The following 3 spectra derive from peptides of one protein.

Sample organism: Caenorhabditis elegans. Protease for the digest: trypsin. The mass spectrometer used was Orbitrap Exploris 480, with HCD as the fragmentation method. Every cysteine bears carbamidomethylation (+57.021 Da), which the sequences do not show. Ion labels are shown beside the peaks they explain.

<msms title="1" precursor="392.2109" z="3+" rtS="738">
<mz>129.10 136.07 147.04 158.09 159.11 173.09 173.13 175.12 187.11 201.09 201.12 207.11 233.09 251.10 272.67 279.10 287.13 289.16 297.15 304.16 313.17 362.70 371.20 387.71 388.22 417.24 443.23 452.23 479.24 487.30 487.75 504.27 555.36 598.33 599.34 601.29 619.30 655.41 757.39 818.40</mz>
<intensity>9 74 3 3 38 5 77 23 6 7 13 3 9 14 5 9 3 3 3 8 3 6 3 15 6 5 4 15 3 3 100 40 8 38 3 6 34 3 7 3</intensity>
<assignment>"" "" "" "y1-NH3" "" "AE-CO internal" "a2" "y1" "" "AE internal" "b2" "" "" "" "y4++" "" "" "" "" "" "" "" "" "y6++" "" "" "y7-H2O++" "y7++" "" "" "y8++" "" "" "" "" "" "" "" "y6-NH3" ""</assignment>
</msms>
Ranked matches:
1. SLAETENVRR - 99%

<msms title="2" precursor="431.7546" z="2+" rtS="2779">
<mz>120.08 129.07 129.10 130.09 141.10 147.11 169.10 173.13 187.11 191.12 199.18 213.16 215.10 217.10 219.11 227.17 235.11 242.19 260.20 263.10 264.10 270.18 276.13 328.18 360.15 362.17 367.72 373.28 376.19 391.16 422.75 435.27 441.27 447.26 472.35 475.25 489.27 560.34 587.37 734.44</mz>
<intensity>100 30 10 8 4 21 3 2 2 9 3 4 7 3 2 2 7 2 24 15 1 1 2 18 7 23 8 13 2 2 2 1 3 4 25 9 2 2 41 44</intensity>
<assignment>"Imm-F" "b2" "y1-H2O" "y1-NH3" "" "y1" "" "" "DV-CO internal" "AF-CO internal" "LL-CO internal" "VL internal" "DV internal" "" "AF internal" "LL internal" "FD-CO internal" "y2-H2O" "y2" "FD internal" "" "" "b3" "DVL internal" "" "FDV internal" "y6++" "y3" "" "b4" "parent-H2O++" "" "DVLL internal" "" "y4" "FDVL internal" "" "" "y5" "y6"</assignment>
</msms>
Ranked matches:
1. GAFDVLLK - 99%

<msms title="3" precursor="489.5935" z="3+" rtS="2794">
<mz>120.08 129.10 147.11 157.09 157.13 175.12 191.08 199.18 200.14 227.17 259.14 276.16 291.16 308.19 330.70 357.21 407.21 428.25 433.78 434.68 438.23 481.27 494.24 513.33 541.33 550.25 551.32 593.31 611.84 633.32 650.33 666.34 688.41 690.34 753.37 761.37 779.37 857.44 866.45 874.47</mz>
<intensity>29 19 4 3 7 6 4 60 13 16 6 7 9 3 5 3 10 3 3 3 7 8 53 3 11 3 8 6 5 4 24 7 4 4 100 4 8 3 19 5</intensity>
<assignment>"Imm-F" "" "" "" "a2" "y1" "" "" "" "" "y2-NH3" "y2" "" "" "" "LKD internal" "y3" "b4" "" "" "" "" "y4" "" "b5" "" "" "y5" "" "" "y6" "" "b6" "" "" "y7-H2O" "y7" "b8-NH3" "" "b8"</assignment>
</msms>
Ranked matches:
1. ALKDLFEGVSMTR - 99%

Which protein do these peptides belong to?
GrpE protein homolog, mitochondrial (C34C12.8, Q18421).

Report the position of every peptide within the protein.
GAFDVLLK (74-81), SLAETENVRR (100-109), ALKDLFEGVSMTR (155-167).

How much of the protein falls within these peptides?
31 of 237 residues (13%).